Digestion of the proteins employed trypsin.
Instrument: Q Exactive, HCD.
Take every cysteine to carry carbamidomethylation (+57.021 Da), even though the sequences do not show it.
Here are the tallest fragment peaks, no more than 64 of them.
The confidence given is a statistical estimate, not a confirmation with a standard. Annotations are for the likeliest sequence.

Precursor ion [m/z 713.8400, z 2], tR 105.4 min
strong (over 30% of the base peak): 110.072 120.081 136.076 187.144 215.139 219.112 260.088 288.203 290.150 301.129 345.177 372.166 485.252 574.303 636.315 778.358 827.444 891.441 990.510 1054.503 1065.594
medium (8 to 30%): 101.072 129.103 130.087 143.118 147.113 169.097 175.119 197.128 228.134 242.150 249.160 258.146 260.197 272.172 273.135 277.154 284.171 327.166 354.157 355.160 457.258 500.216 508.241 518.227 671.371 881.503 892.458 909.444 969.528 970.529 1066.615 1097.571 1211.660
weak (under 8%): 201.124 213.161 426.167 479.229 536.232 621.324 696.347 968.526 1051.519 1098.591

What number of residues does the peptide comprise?
Peptide length = 13 residues.

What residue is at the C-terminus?
Lysine [K].

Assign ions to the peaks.
147.113 = y1; 260.197 = y2; 574.303 = y5; 778.358 = y7; 891.441 = y8; 1054.503 = y9; 260.088 = b3; 536.232 = b5; 129.103 = y1-H2O; 130.087 = y1-NH3; 827.444 = y8-CH4SO; 990.510 = y9-CH4SO; 355.160 = b4-H2O; 518.227 = b5-H2O; 508.241 = a5; 136.076 = Y immonium

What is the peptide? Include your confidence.
SN[Deamidated]GIYLGM[Oxidation]PGCLK
Match probability: 0.98

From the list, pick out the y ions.
y1, y2, y5, y7, y8 and y9.

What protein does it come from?
Endoplasmic reticulum resident protein 29 (ERP29, P81628, Gallus gallus), residues 138 to 150.